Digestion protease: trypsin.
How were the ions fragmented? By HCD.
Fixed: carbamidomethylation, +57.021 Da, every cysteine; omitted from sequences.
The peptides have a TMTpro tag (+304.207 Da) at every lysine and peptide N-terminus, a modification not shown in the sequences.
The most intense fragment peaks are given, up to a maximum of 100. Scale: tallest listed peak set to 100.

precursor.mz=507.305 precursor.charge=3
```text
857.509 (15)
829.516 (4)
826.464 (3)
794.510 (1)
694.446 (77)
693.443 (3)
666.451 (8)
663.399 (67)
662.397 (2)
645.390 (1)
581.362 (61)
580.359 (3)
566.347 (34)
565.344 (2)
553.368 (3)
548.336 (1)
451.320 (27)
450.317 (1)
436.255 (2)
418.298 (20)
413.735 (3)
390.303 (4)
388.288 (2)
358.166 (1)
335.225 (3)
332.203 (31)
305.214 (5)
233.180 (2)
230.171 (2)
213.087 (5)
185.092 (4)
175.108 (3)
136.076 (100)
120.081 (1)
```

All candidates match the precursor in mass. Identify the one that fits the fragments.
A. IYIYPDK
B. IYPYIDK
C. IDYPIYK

Pick A, IYIYPDK. Matches (b and y ions) = 10 for A, 4 for B and 2 for C.

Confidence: 98%
Interpreted peaks: y1 (451.320) | y2 (566.347) | y3 (663.399) | y3²⁺ (332.203) | y4 (826.464) | y4²⁺ (413.735) | b1 (418.298) | b2 (581.362) | b3 (694.446) | b4 (857.509) | y2-H2O (548.336) | y3-H2O (645.390) | a1 (390.303) | a2 (553.368) | a3 (666.451) | a4 (829.516) | int PD-CO (185.092) | int PD (213.087) | Imm-Y (136.076) | whole tag (305.214)